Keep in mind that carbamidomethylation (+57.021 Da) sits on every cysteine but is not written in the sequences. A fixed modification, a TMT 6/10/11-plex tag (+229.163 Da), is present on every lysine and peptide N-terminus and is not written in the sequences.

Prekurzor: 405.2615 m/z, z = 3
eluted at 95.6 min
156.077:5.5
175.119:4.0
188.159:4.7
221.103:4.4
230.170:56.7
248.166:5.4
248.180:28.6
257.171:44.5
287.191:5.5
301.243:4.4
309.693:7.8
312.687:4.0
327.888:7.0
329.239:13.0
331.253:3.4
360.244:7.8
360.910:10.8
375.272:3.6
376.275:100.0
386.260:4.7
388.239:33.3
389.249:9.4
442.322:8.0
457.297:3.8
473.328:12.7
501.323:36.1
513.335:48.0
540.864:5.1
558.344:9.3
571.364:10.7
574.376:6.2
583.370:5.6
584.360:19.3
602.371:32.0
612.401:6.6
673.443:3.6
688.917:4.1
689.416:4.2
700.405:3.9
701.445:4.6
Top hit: GTITVHK
Assignment confidence: near certain, 98%
Calculated monoisotopic mass: 1212.7596 Da
Mass error: +2.5 ppm
Bonds covered: 6 of 6
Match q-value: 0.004
Protein match: Kinesin-like protein KIF3A (KIF3A, Q9Y496)
Protein's organism: Homo sapiens
Neutral mass: 1212.763 Da
Assignments:
156.077:5.5 (none)
175.119:4.0 (none)
188.159:4.7 (none)
221.103:4.4 (none)
230.170:56.7 (whole tag)
248.166:5.4 (none)
248.180:28.6 (none)
257.171:44.5 (y2²⁺)
287.191:5.5 (b1)
301.243:4.4 (none)
309.693:7.8 (none)
312.687:4.0 (none)
327.888:7.0 (none)
329.239:13.0 (none)
331.253:3.4 (none)
360.244:7.8 (a2)
360.910:10.8 (none)
375.272:3.6 (none)
376.275:100.0 (y1)
386.260:4.7 (none)
388.239:33.3 (b2)
389.249:9.4 (none)
442.322:8.0 (none)
457.297:3.8 (none)
473.328:12.7 (a3)
501.323:36.1 (b3)
513.335:48.0 (y2)
540.864:5.1 (none)
558.344:9.3 (none)
571.364:10.7 (none)
574.376:6.2 (a4)
583.370:5.6 (none)
584.360:19.3 (b4-H2O)
602.371:32.0 (b4)
612.401:6.6 (y3)
673.443:3.6 (a5)
688.917:4.1 (none)
689.416:4.2 (none)
700.405:3.9 (none)
701.445:4.6 (b5)

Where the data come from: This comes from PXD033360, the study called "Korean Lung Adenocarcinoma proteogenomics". Material from Homo sapiens was analysed. Experimental condition: material: lung tissue; clinical group: never-smoker lung adenocarcinoma without EGFR or ALK alteration; extract: tryptic peptides, high-pH reversed-phase fraction, global proteome; fraction: 12. Protein cleavage by trypsin. Acquired on Q Exactive with HCD.